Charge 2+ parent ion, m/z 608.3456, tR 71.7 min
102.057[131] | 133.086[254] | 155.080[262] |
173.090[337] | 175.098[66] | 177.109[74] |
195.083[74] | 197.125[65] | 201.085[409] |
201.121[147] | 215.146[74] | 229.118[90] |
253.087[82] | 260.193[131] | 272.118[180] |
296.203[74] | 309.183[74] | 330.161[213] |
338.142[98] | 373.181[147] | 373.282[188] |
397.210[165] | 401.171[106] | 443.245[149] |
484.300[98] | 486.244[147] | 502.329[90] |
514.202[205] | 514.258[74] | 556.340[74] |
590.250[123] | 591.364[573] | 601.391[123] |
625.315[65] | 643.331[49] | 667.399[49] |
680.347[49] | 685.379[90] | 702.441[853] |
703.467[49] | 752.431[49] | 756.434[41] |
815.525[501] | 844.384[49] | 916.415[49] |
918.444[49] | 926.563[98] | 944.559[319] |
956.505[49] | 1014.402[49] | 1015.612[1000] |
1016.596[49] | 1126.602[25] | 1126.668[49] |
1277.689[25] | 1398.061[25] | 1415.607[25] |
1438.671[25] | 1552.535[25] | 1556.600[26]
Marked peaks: 260.193 = y2; 373.282 = y3; 502.329 = y4; 601.391 = y5; 702.441 = y6; 815.525 = y7; 944.559 = y8; 1015.612 = y9; 201.085 = b2; 401.171 = b4; 514.258 = b5; 956.505 = b9; 926.563 = y8-H2O; 173.090 = a2; 229.118 = int(VE)
Candidate: AEAEITVEILK
Reliability: confident
Alternative assignments: nothing close
PTMs: none; Calculated monoisotopic mass: 1214.6758 Da; Matched intensity: 49%; Bond coverage: 8 of 10; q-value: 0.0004; Neutral mass: 1214.677 Da; Residues whose order the peaks leave open: A1-E2, L10-K11

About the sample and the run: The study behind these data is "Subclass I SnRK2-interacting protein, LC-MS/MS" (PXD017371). Sample species: Arabidopsis thaliana. Subclass I SnRK2-GFP or GFP-only expressing Arabidopsis seedlings were treated with mannitol and immunoprecipitated with anti-GFP beads to find interacting proteins. Identified by LC-MS/MS, with GFP-only plants as the control for nonspecific binders. Recorded for this sample: material: seedlings, GFP immunoprecipitate; extract: anti-GFP co-immunoprecipitation. Proteins were digested with trypsin. Analysis was carried out on TripleTOF 5600.